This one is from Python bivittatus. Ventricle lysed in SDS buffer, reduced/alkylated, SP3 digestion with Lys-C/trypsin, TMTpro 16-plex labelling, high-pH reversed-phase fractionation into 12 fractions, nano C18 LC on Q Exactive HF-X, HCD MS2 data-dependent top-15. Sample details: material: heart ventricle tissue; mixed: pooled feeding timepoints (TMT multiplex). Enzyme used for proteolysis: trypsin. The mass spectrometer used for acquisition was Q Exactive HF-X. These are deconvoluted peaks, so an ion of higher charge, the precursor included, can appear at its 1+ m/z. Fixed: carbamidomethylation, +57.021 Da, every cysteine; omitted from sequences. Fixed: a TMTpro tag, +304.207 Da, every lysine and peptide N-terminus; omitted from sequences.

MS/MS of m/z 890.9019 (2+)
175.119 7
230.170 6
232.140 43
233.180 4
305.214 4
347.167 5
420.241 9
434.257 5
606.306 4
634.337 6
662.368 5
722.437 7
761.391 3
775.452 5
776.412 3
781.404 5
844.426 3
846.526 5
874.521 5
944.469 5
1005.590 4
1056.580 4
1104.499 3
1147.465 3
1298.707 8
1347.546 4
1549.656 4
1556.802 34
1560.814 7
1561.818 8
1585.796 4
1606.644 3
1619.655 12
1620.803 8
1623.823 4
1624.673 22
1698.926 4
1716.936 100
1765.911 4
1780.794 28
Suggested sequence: EAEFYCVCAN(deam)GR (0.99)
Chemical formula: C69[13C]7H114N18[15N]2O25S2; Error: +0.6 ppm; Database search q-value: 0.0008; Neutral mass: 1779.789 Da; Residues whose order the peaks leave open: A2-E3, V7-A9
Explained peaks:
175.119 7 y(1)
230.170 6 unassigned
232.140 43 y(2)
233.180 4 unassigned
305.214 4 whole tag
347.167 5 y(3)
420.241 9 unassigned
434.257 5 b(1)
606.306 4 unassigned
634.337 6 b(3)
662.368 5 unassigned
722.437 7 unassigned
761.391 3 unassigned
775.452 5 unassigned
776.412 3 unassigned
781.404 5 b(4)
844.426 3 unassigned
846.526 5 unassigned
874.521 5 unassigned
944.469 5 b(5)
1005.590 4 unassigned
1056.580 4 unassigned
1104.499 3 b(6)
1147.465 3 y(9)
1298.707 8 unassigned
1347.546 4 y(11)
1549.656 4 b(10)
1556.802 34 unassigned
1560.814 7 unassigned
1561.818 8 unassigned
1585.796 4 unassigned
1606.644 3 unassigned
1619.655 12 unassigned
1620.803 8 unassigned
1623.823 4 unassigned
1624.673 22 unassigned
1698.926 4 unassigned
1716.936 100 unassigned
1765.911 4 unassigned
1780.794 28 p